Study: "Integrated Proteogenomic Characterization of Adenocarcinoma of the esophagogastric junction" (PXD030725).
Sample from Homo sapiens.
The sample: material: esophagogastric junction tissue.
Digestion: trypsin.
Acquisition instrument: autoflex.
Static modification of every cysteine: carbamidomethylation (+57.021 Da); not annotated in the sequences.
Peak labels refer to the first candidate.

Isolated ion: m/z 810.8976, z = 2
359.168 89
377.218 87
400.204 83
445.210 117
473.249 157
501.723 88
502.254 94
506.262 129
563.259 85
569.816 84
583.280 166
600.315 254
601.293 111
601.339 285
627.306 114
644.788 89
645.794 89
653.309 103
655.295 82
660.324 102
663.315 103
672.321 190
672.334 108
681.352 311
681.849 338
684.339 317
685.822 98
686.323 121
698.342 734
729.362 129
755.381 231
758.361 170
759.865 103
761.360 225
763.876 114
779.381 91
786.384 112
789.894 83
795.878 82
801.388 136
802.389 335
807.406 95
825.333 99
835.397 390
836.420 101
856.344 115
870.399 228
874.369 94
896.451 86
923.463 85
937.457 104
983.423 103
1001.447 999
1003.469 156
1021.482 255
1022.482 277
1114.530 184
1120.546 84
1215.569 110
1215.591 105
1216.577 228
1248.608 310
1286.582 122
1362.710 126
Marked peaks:
y5 601.293
y6 +P 698.342
y7 +H 835.397
y8 +W 1021.482
y9 +V 1120.546
y11 +GA 1248.608
y12++ +I 681.352
y13++ +C 761.360
b6 600.315
b7 +W 786.384
b8 +H 923.463
y5-H2O 583.280
y8-H2O 1003.469
y12-H2O++ 672.334
precursor-NH3++ 802.389
y12++ isotope 681.849
y8 isotope 1022.482
Shortlist:
- VCIGAVWHPHETSK	near certain
Bond coverage: 8 of 13; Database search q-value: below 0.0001; Source protein: Pre-mRNA-processing factor 17 (CDC40, O60508); Precursor neutral mass: 1619.781 Da; Residues whose order the peaks leave open: G4-A5, H10-K14